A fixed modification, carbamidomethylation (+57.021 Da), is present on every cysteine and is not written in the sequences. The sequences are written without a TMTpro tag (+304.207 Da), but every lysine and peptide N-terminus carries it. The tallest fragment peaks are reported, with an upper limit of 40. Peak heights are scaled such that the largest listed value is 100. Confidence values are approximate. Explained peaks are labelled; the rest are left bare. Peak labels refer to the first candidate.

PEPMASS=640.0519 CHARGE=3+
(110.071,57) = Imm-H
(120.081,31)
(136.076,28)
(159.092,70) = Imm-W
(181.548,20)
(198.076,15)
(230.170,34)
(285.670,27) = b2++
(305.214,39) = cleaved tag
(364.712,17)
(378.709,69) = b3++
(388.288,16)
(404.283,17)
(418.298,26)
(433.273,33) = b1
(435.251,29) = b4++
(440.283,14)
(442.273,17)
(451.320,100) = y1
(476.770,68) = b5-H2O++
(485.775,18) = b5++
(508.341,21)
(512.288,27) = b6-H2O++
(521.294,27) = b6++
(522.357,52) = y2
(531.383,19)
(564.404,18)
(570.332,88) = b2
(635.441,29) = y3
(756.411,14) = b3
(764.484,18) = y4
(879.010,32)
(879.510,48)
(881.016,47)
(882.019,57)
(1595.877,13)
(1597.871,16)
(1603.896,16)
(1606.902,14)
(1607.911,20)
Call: QHWITALELAK (confident, 99%)
Calculated monoisotopic mass: 1917.1333 Da | Mass error: +0.3 ppm | Matched intensity: 58% | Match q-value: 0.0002 | Protein match: Oxysterol-binding protein 2 (Osbp2, Q5QNQ6) | Residues: 260-270 | Species: Mus musculus | Measured neutral mass: 1917.134 Da | Residues the ladder does not order: none

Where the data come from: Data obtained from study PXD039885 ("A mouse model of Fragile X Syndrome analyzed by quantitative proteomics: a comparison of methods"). The sample originates from Mus musculus. Sample details: material: cerebellum; tmt mix: wild type and Fmr1 knockout. The digesting enzyme was trypsin. Fragmentation: HCD; instrument: Orbitrap Eclipse.